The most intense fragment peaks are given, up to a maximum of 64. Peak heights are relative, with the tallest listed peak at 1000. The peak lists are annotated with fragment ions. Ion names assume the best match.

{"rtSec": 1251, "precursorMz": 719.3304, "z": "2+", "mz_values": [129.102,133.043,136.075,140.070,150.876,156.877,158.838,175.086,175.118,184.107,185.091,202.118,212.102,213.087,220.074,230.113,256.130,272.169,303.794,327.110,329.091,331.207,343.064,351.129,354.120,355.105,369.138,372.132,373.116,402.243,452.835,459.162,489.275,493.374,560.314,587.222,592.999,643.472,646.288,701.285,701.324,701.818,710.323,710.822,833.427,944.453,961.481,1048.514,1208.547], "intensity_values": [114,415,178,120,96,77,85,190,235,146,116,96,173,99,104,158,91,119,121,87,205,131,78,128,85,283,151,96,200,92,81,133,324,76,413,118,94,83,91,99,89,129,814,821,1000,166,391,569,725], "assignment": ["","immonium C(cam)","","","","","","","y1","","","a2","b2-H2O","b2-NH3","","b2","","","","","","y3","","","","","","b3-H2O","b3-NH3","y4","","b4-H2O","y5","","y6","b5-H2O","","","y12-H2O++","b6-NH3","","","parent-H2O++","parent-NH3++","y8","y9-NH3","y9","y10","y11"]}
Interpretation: QTC[+57.0215]SQLC[+57.0215]ASAGVR
Confidence in the match: secure, 99%
Could also be: n/a
Molecular formula: C55H96N20O21S2; Precursor mass error: -2.6 ppm; Matched intensity: 70%; Backbone bonds with an ion: 9 of 12; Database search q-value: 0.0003; Source protein: Uncharacterized protein LOC116305687 (LOC116305687, A0A6P8IWL1); Precursor neutral mass: 1436.646 Da

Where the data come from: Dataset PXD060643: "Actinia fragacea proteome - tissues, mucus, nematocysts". The sample analysed here came from Actinia fragacea. For digestion, trypsin was used. Source instrument: Q Exactive HF.